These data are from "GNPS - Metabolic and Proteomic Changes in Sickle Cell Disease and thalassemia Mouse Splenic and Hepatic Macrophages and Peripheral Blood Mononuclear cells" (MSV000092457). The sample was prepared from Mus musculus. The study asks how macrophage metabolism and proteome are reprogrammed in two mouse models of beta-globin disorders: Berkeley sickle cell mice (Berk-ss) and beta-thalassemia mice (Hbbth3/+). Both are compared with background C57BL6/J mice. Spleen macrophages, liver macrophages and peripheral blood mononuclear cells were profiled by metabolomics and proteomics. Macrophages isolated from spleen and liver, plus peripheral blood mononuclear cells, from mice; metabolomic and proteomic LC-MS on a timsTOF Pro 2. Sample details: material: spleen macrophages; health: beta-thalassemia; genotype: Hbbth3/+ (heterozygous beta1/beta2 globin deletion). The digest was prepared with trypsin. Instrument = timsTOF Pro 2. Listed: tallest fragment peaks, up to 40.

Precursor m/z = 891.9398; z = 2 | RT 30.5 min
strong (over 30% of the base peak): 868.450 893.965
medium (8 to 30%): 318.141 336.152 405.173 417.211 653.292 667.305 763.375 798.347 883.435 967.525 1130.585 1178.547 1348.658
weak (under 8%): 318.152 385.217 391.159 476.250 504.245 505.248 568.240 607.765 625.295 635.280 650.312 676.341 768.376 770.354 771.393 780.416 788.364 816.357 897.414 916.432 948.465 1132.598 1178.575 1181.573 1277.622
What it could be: {"TFSVW(diox)YVPEVTGTHK": "90%"}
Modified residues: dioxidation on W5
Intensity explained: 62%
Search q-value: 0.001
From protein: Filamin-A (Flna, Q8BTM8)
Location: 341-355
Residues the ladder does not order: T1-S3, E9-G12, T13-K15
Peak annotations: 868.45 is y8, 967.53 is y9, 336.15 is b3, 1130.59 is y10, 1348.66 is y11, 798.35 is b6-18, 653.29 is b5, 883.44 is parent-17^2, 417.21 is b4-18, 405.17 is internal SVW(diox), 318.14 is b3-18, 771.39 is y7, 897.41 is b7-18, 568.24 is internal SVW(diox)Y, 385.22 is y3, 625.30 is a5, 788.36 is a6, 816.36 is b6, 635.28 is b5-18